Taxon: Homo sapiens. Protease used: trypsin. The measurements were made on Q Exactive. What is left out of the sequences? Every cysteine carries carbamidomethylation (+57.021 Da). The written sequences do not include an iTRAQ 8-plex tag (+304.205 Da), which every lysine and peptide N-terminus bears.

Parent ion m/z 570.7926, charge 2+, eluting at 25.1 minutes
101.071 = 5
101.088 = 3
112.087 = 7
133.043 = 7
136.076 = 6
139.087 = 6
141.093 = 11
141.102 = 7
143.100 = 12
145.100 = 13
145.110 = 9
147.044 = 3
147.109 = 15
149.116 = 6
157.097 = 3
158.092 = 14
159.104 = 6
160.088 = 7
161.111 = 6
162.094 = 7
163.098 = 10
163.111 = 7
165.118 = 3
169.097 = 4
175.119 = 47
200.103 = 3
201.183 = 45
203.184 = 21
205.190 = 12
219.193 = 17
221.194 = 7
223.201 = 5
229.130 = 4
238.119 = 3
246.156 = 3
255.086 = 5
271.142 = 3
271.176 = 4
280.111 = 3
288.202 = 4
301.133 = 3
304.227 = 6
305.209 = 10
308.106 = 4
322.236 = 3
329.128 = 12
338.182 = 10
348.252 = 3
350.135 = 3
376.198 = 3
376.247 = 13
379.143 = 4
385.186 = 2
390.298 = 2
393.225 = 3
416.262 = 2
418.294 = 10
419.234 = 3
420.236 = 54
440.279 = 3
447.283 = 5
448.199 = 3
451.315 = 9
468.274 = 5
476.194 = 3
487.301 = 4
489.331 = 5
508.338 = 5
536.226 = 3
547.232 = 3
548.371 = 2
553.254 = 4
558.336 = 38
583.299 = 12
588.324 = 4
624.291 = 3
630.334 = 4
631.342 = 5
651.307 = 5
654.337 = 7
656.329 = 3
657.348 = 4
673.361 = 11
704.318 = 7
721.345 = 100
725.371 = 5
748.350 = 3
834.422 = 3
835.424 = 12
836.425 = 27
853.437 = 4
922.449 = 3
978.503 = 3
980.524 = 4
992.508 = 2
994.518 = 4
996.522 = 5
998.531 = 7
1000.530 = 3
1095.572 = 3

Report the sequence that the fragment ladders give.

The 2+ precursor ion, m/z 570.7926, has neutral mass 1139.571 Da.

The y-ion series, read from the C-terminus, with a start of 19.018 (water plus a proton):
y1 175.119: +156.101 = R
y2 246.156: +71.037 = A
y3 393.225: +147.069 = F
y4 553.254: +160.029 = C(+57.02)
y5 624.291: +71.037 = A
y6 721.345: +97.054 = P
From the last y ion to the intact peptide (MH+): 419.23 = D with the terminal +304.21

b series, N-terminal end first, starting from the mass of a proton (1.007):
b1 420.236: +419.229 = D with the terminal +304.21
b3 588.324: +168.088 = possibly A + P (order not shown)

DPACFAR is the matched peptide, and its calculated mass is 1139.570 Da.

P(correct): 0.99
What each peak is: 721.345 y(6)+, 420.236 b(1)+, 175.119 y(1)+, 158.092 y(1)-NH3+, 329.128 int. PAC, 133.043 imm C(cam), 704.318 y(6)-NH3+, 112.087 imm R-NH3, 229.130 y(2)-NH3+, 379.143 int. ACF, 553.254 y(4)+, 588.324 b(3)+, 376.198 y(3)-NH3+, 624.291 y(5)+, 536.226 y(4)-NH3+, 547.232 int. PACFA, 393.225 y(3)+, 246.156 y(2)+, 476.194 int. PACF
Further peaks fit a co-eluting peptide: YDAAQLR, 2+, precursor 570.82. Ions: 288.202 y(2)+, 416.262 y(3)+, 487.301 y(4)+, 558.336 y(5)+, 583.299 b(2)+, 654.337 b(3)+, 673.361 y(6)+, 725.371 b(4)+, 853.437 b(5)+